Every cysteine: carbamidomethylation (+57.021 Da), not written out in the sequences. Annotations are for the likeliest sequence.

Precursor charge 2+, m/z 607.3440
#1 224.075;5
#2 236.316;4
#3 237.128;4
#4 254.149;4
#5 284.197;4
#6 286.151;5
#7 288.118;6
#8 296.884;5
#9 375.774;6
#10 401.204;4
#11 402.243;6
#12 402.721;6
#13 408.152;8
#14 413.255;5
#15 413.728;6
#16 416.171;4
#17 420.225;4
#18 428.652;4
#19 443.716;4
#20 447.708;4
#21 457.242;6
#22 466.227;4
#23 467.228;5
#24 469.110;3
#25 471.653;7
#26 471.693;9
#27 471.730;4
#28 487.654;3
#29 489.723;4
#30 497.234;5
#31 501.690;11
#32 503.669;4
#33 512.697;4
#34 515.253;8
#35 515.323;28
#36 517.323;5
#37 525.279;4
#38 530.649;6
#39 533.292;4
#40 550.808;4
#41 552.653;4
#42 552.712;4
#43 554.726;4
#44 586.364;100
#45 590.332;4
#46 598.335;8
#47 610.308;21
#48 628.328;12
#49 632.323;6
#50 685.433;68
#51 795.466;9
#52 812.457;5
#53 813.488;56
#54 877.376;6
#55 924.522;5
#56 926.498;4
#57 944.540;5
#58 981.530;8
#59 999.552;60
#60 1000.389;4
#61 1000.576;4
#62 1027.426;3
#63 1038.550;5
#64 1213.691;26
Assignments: 254.149: b3-H2O+, 284.197: int VAL, 286.151: y2-NH3+, 288.118: int TGE, 401.204: b4+, 402.243: y3+, 515.323: y4+, 550.808: y10++, 586.364: y5+, 598.335: precursor-H2O++, 610.308: b6-H2O+, 628.328: b6+, 685.433: y6+, 812.457: b8+, 813.488: y7+, 924.522: y8-H2O+, 981.530: y9-H2O+, 999.552: y9+, 1213.691: precursor+
Best candidate: LTGEQVALVQR (confidence 99%)
PTMs: none; Chemical formula: C52H92N16O17; Theoretical neutral mass: 1212.6826 Da; Mass error: -7.6 ppm; Share of listed intensity explained: 65%; Species: Bos taurus; Measured neutral mass: 1212.673 Da

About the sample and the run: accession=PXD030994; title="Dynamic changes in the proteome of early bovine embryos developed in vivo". The sample under study is from Bos taurus. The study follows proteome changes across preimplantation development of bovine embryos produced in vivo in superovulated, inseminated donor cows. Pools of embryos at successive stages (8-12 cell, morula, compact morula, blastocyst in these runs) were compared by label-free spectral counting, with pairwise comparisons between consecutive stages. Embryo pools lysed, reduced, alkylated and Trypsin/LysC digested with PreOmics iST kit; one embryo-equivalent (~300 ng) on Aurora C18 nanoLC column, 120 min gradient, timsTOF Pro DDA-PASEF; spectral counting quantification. The enzyme used for digestion was trypsin. Mass spectrometer used: timsTOF Pro.